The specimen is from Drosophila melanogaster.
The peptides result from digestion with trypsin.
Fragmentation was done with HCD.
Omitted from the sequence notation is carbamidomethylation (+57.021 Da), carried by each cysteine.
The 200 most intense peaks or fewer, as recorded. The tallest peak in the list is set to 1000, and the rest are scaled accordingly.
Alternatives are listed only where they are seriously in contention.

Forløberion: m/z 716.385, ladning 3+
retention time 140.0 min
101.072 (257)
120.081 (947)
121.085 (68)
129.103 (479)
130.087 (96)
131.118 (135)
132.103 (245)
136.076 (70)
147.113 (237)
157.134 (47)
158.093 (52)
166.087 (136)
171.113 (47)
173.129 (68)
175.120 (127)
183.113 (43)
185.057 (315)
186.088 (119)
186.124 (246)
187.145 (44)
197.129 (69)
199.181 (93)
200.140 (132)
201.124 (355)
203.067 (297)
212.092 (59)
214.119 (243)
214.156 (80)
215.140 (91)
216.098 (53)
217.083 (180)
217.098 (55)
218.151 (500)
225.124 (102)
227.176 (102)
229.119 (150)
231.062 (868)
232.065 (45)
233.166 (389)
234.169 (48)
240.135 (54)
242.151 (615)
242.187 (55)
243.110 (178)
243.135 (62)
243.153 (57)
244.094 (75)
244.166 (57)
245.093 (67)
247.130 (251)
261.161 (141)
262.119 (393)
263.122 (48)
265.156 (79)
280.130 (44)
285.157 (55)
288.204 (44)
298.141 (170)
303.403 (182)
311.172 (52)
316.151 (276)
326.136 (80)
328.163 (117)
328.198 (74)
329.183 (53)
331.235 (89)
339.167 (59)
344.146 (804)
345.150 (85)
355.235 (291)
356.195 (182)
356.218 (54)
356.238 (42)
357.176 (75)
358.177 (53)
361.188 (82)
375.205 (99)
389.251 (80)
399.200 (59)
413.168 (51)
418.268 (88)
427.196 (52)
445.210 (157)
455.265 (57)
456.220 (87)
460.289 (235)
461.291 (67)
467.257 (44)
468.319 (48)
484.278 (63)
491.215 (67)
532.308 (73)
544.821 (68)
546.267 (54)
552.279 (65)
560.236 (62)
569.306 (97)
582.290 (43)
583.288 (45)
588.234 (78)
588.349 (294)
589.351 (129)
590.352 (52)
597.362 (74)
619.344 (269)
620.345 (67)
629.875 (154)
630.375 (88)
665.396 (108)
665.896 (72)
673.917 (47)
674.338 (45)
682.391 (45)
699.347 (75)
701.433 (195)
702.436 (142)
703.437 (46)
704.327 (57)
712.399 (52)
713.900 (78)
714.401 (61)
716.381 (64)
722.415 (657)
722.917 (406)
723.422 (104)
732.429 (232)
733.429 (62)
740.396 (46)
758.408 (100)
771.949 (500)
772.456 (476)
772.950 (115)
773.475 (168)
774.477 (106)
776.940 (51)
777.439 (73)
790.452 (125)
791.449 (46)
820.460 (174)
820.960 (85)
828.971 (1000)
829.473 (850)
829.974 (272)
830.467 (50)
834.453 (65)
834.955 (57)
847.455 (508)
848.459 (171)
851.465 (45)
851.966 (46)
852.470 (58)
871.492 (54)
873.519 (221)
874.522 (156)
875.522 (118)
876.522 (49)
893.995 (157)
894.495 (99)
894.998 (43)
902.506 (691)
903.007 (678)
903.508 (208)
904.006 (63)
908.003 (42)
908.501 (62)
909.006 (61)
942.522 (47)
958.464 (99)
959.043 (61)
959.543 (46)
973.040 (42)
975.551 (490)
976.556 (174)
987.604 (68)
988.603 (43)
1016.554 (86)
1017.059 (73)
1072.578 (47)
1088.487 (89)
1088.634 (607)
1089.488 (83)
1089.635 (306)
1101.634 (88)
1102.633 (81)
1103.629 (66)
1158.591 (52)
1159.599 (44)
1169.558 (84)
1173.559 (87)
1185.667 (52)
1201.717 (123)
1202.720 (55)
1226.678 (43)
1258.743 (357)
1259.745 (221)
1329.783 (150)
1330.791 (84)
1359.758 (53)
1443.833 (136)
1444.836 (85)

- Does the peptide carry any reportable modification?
  No, none to report.

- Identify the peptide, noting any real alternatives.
  DDLFNVNAGIIKDISNSIAK - 0.99

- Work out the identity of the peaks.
  147.113,y(1)+
218.151,y(2)+
331.235,y(3)+
418.268,y(4)+
532.308,y(5)+
619.344,y(6)+
732.429,y(7)+
847.455,y(8)+
975.551,y(9)+
1088.634,y(10)+
544.821,y(10)++
1201.717,y(11)+
1258.743,y(12)+
629.875,y(12)++
1329.783,y(13)+
665.396,y(13)++
1443.833,y(14)+
722.415,y(14)++
771.949,y(15)++
828.971,y(16)++
902.506,y(17)++
959.043,y(18)++
1016.554,y(19)++
231.062,b(2)+
344.146,b(3)+
491.215,b(4)+
704.327,b(6)+
129.103,y(1)-H2O+
130.087,y(1)-NH3+
200.140,y(2)-H2O+
201.124,y(2)-NH3+
713.900,y(14)-NH3++
820.460,y(16)-NH3++
893.995,y(17)-NH3++
326.136,b(3)-H2O+
588.234,b(5)-NH3+
203.067,a(2)+
316.151,a(3)+
158.093,internal NA-CO
171.113,internal GI
186.088,internal NA
186.124,internal NV-CO
199.181,internal II-CO
214.119,internal NV
227.176,internal II
229.119,internal DL
233.166,internal LF-CO
242.151,internal AGI
242.187,internal IK
243.110,internal NAG
261.161,internal LF
262.119,internal FN
285.157,internal VNA
328.163,internal NVN
355.235,internal AGII
356.195,internal NAGI
361.188,internal FNV
375.205,internal LFN
399.200,internal NVNA
120.081,Imm-F
121.085,Imm-F M+1
232.065,b(2)+ M+1
234.169,internal LF-CO M+1
263.122,internal FN M+1
345.150,b(3)+ M+1
356.238,internal AGII M+1
620.345,y(6)+ M+1
630.375,y(12)++ M+1
665.896,y(13)++ M+1
714.401,y(14)-NH3++ M+1
722.917,y(14)++ M+1
723.422,y(14)++ M+2
733.429,y(7)+ M+1
772.456,y(15)++ M+1
820.960,y(16)-NH3++ M+1
829.473,y(16)++ M+1
829.974,y(16)++ M+2
848.459,y(8)+ M+1
894.495,y(17)-NH3++ M+1
894.998,y(17)-NH3++ M+2
903.007,y(17)++ M+1
903.508,y(17)++ M+2
904.006,y(17)++ M+3
959.543,y(18)++ M+1
976.556,y(9)+ M+1
1017.059,y(19)++ M+1
1089.635,y(10)+ M+1
1202.720,y(11)+ M+1
1259.745,y(12)+ M+1
1330.791,y(13)+ M+1
1444.836,y(14)+ M+1

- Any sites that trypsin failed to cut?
  1; cleavage was missed after K12.

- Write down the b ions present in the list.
  b2, b3, b4 and b6.

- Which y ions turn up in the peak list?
  y1, y2, y3, y4, y5, y6, y7, y8, y9, y10, y11, y12, y13, y14, y15, y16, y17, y18 and y19.

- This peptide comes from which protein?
  Malate dehydrogenase, mitochondrial (Mdh2, Q9VEB1), residues 111 to 130.